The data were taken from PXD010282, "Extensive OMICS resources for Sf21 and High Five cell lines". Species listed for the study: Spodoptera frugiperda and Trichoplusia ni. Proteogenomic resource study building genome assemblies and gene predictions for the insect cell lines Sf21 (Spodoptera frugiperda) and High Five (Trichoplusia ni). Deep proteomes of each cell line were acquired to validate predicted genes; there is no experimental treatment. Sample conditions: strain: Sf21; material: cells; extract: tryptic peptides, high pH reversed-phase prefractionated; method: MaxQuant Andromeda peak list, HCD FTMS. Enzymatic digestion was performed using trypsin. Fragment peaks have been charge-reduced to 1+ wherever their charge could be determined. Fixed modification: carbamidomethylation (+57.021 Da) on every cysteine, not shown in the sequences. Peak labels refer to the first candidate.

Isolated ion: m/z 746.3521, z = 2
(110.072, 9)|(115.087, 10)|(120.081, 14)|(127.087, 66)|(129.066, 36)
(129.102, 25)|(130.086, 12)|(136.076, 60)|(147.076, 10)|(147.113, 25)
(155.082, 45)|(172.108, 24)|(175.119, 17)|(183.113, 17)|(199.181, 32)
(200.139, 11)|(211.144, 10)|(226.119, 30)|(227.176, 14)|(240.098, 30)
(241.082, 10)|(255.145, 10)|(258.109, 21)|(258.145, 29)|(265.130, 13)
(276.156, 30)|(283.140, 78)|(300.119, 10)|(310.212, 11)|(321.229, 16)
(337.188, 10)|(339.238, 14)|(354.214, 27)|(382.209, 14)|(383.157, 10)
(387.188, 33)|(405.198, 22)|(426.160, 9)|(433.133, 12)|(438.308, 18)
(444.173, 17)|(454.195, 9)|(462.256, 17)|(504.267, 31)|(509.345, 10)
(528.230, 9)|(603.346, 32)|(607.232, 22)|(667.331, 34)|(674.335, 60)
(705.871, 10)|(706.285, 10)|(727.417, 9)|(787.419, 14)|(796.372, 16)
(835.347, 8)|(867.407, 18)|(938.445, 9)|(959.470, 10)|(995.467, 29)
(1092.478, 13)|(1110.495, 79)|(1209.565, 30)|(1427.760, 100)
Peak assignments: 147.113 is y(1) +K | 276.156 is y(2) +E | 405.198 is y(3) +E | 504.267 is y(4) +V | 667.331 is y(5) +Y | 796.372 is y(6) +E | 867.407 is y(7) +A | 938.445 is y(8) +A | 995.467 is y(9) +G | 1110.495 is y(10) +N(+0.98) | 1209.565 is y(11) +V | 155.082 is b(2) +GP | 283.140 is b(3) +Q | 382.209 is b(4) +V | 129.102 is y(1)-H2O | 130.086 is y(1)-NH3 | 258.145 is y(2)-H2O | 387.188 is y(3)-H2O | 1092.478 is y(10)-H2O | 265.130 is b(3)-H2O | 127.087 is a(2) | 255.145 is a(3) | 354.214 is a(4) | 129.066 is GA internal | 226.119 is PQ internal | 136.076 is imm(Y)
Hits:
1. GPQVN(+0.98)GAAEYVEEK [99%]
Elemental formula: C64H98N16O25
Monoisotopic mass: 1490.6889 Da
Precursor mass error: +0.5 ppm
Matched intensity: 55%
Bonds covered: 12 of 13
Observed mass: 1490.690 Da